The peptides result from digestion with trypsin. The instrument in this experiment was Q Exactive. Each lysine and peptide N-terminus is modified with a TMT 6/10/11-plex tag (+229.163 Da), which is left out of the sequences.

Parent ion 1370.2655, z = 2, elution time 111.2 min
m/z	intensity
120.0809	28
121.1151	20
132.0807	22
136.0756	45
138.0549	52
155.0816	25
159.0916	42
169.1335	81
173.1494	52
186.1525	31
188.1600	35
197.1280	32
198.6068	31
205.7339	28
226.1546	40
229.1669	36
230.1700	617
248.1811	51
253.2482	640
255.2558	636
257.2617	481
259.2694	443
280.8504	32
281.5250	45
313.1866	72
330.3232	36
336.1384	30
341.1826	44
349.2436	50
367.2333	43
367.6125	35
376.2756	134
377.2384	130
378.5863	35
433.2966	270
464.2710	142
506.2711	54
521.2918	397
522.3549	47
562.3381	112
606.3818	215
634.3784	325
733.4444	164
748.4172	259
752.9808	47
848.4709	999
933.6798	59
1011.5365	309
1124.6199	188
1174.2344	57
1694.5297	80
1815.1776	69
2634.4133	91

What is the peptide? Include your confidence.
* FSGLVDYIISGPVVAMIWEGK [very strong]

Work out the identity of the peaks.
376.2756 y1
433.2966 y2
562.3381 y3
748.4172 y4
377.2384 b1
464.2710 b2
521.2918 b3
634.3784 b4
733.4444 b5
848.4709 b6
1011.5365 b7
1124.6199 b8
349.2436 a1
606.3818 a4
155.0816 internal-GP
169.1335 internal-PV-CO
197.1280 internal-PV
341.1826 internal-SGPV
367.2333 internal-PVVA
120.0809 imm F
136.0756 imm Y
159.0916 imm W
230.1700 whole tag

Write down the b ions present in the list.
b1, b2, b3, b4, b5, b6, b7 and b8.